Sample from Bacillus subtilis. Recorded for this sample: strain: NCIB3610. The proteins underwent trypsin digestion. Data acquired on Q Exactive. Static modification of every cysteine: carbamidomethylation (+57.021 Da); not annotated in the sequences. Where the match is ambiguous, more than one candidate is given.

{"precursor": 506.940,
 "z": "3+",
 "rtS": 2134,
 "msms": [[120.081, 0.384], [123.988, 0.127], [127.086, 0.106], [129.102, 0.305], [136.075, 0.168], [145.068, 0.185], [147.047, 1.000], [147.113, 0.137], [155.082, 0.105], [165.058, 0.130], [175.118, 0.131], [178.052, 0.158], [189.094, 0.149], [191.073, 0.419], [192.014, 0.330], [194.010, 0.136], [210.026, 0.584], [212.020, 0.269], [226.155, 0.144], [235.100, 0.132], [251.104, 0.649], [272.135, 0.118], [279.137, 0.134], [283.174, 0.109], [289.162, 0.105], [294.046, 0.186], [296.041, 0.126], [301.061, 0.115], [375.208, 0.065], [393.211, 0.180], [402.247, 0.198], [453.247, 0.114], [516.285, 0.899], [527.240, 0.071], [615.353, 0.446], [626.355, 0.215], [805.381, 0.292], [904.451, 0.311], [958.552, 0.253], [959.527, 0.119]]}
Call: DYGPKPFVVNINR (almost certain, 99%)
PTMs: none; Formula: C70H107N19O19; Matched intensity: 45%; Organism: Bacillus subtilis; Measured neutral mass: 1517.798 Da; Residues whose order the peaks leave open: D1-K5, P6-F7
Identified fragments: [(120.081, "Imm-F"), (127.086, "int(GP-CO)"), (136.075, "Imm-Y"), (155.082, "int(GP)"), (175.118, "y1"), (226.155, "int(PK)"), (251.104, "a2"), (272.135, "y2-NH3"), (283.174, "int(GPK)"), (289.162, "y2"), (402.247, "y3"), (516.285, "y4"), (615.353, "y5"), (805.381, "b7"), (904.451, "b8"), (958.552, "y8")]